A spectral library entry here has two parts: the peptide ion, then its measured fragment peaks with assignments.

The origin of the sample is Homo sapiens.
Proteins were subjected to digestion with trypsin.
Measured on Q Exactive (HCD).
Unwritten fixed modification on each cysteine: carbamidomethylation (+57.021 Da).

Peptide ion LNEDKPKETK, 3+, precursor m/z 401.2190
102.055 10 E immonium
110.071 25
129.102 90 y1-H2O
130.086 16 y1-NH3
131.118 5
147.113 26 y1
175.119 14
183.113 25
199.071 6
207.087 7
207.680 5
211.107 12 b2-NH3
216.098 19
226.082 9
226.118 15
226.154 18
227.066 4
228.134 11 b2
230.150 9 y2-H2O
232.140 6
244.093 12
244.128 9
248.160 45 y2
253.075 21
270.101 9
281.070 26
298.096 62
303.873 7
311.674 34
320.680 31
355.198 11 internal PKE
359.119 9 internal NED
359.191 10 y3-H2O
365.726 6 y6(2+)
377.202 8 y3
382.684 6
383.177 17
387.184 4
391.688 19
392.186 27
423.239 10 y7(2+)
456.243 8 internal PKET
459.267 4
469.752 12
478.755 37 y8-H2O(2+)
485.282 14
487.762 14 y8(2+)
492.751 7
503.292 100
527.263 11
536.270 43 y9-NH3(2+)
544.782 59 y9(2+)
550.266 6
584.338 16 y5-H2O
602.349 83 y5
644.334 7
709.348 7
730.444 16 y6
824.375 7
841.403 10
845.472 26 y7
925.422 3
960.462 3
974.511 4 y8
Certainty: confident, 99%

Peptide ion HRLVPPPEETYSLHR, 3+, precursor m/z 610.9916
110.071 14 H immonium
120.081 19
129.102 13
133.043 15
136.076 10 Y immonium
155.081 9
166.061 10
171.076 15
175.119 20 y1
221.128 44
244.074 12
249.123 70
251.150 17
253.093 9
253.663 12 b4(2+)
254.113 20
254.149 22
262.085 39
272.124 30
288.191 11
302.189 100 b5(2+)
304.162 14
327.112 10
332.160 30
336.719 12
345.122 25
350.170 37
350.716 35 b6(2+)
363.132 15
366.177 13
367.234 13
391.142 9
401.181 21
419.190 9
428.159 17
433.208 10
446.169 18
478.324 16 a4
480.317 9
481.288 10
484.219 18
492.190 12
502.228 20
506.319 72 b4
509.283 11
510.318 16
512.293 21 y4
554.789 13
575.227 17
593.237 14
594.338 12
614.800 19 y10(2+)
643.276 12
675.355 17 y5
742.346 16
776.403 21 y6
855.430 23
856.487 51
905.446 25 y7
968.515 14
971.513 29
1034.487 22 y8
1131.540 53 y9
1228.596 12 y10
Certainty: confident, 98%

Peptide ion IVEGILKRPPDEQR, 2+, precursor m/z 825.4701
129.102 100
136.076 18
147.112 7
173.128 23
175.119 30 y1
185.164 7 a2
201.123 21
206.352 7
206.362 6
206.373 5
206.487 5
213.159 5 b2
251.102 7
262.139 16
303.177 55 y2
346.176 6
364.186 14
375.223 15
383.228 6
399.223 5 b4
406.188 5
416.249 7
432.219 63 y3
433.205 20
451.218 15
462.255 31
479.213 18
512.305 5 b5
528.280 6
531.277 6
546.290 6
569.251 11
622.333 6
625.318 34
654.870 39 y11(2+)
679.326 5
716.319 6
724.827 16
725.326 29
732.311 25
741.350 36 y6
790.394 6
791.377 7
795.451 8
807.423 40
808.402 33
816.463 26 parent-H2O(2+)
816.958 59 parent-NH3(2+)
831.380 16
902.417 16
909.587 19 b8
1003.464 20
1008.520 6 y8-NH3
1118.488 18
1121.599 7 y9-NH3
1218.717 67 b11
1233.513 19
1302.538 7
1320.550 55
1321.554 60
1347.760 40 b12
1448.638 7
1475.823 9 b13
1493.826 5
Certainty: confident, 99%